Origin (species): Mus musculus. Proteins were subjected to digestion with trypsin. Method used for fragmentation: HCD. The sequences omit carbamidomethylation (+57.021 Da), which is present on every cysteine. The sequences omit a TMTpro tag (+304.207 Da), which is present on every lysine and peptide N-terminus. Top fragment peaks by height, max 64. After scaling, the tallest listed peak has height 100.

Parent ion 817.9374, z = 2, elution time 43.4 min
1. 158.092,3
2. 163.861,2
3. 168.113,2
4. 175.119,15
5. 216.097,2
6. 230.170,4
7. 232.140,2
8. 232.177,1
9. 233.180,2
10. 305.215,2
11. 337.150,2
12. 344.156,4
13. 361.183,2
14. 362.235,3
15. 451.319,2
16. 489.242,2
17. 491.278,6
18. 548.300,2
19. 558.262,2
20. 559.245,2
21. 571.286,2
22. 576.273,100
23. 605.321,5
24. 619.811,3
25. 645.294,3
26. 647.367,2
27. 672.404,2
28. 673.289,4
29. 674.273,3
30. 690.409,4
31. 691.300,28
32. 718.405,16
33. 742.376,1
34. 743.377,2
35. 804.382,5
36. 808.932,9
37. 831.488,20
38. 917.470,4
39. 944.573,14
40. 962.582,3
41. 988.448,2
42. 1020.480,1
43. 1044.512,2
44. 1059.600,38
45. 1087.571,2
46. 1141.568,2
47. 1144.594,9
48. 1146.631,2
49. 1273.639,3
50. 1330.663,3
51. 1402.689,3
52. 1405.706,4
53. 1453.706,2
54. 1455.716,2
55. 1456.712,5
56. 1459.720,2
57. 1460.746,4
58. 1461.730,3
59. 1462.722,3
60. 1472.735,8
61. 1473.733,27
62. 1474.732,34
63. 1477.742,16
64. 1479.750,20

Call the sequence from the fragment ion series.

Charge 2+ and m/z 817.9374 put the neutral mass of the precursor at 1633.860 Da.

From the C-terminus, the y series, with water plus one proton (19.018) as its origin:
y1 175.119: +156.101 = R
y 361.183: +186.064 = tentatively W, or A + D, or E + G, order unknown
y 489.242: +128.059 = Q
y 576.273: +87.031 = S
y 691.300: +115.027 = tentatively D
y 804.382: +113.082 = L/I
y 917.470: +113.088 = L/I
y 1087.571: +170.101 = tentatively A + V, or G + L/I, order unknown
y 1144.594: +57.023 = G
y 1273.639: +129.045 = E
Final y -> MH+: 361.23 = G with the terminal +304.21

Reading from the N-terminal end, the b series starts at a proton (1.007):
b1 362.235: +361.228 = G with the terminal +304.21
b2 491.278: +129.043 = E
b3 548.300: +57.022 = G
b4 605.321: +57.021 = G
b5 718.405: +113.084 = L/I
b6 831.488: +113.083 = L/I
b7 944.573: +113.085 = L/I
b8 1059.600: +115.027 = tentatively D
b9 1146.631: +87.031 = S
b 1460.746: +314.115 = an unresolved gap
Last b ion to MH+ minus water: 156.11 = R

These singly charged ions give only part of the sequence: GEGGLLL(115.027 Da)SQ(186.064 Da)R. L = Leu or Ile.

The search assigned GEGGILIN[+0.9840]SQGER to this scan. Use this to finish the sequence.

N[+0.9840] weighs 115.027, for the gap of 115.027.
GE weighs 186.064, for the gap of 186.064.
Total: 1633.860 Da calculated, 1633.860 Da from the precursor.

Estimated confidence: 99%
Assigned peaks: 175.119: y1; 361.183: y3; 489.242: y4; 576.273: y5; 691.300: y6; 804.382: y7; 917.470: y8; 1087.571: y10; 1144.594: y11; 1273.639: y12; 362.235: b1; 491.278: b2; 548.300: b3; 605.321: b4; 718.405: b5; 831.488: b6; 944.573: b7; 1059.600: b8; 1146.631: b9; 1460.746: b12; 158.092: y1-NH3; 344.156: y3-NH3; 558.262: y5-H2O; 559.245: y5-NH3; 673.289: y6-H2O; 674.273: y6-NH3; 337.150: y6-H2O(2+); 690.409: a5; 808.932: prec-H2O(2+); 216.097: int. SQ; 305.215: whole tag